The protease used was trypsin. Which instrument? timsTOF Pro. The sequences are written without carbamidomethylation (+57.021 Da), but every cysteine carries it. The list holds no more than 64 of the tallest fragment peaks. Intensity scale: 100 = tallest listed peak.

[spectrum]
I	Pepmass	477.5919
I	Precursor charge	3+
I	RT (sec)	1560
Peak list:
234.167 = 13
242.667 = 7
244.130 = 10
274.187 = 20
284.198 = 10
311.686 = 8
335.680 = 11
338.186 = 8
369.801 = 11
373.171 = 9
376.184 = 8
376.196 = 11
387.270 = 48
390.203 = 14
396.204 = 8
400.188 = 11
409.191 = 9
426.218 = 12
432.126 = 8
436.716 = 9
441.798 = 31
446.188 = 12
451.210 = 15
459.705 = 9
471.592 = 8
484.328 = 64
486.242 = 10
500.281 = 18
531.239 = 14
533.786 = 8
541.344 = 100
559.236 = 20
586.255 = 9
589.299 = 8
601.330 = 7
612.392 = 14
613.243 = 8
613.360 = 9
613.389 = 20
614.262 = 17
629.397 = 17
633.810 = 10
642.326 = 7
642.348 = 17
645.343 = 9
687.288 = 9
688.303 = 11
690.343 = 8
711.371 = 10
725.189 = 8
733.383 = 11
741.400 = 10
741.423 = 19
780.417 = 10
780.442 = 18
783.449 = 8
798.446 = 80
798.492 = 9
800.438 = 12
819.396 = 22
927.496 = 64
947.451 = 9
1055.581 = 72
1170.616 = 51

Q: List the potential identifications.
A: FLDKEGEAGPIVR (99%)

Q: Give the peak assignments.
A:
- y4²⁺, 242.667
- b4-NH3²⁺, 244.130
- y2, 274.187
- internal-DKE, 373.171
- b3, 376.184
- y3, 387.270
- b8-H2O²⁺, 436.716
- precursor-H2O³⁺, 471.592
- y4, 484.328
- y5, 541.344
- y6, 612.392
- y12²⁺, 642.348
- b6, 690.343
- y7, 741.423
- y8-H2O, 780.442
- y8, 798.446
- b7, 819.396
- y9, 927.496
- b9, 947.451
- y10, 1055.581
- y11, 1170.616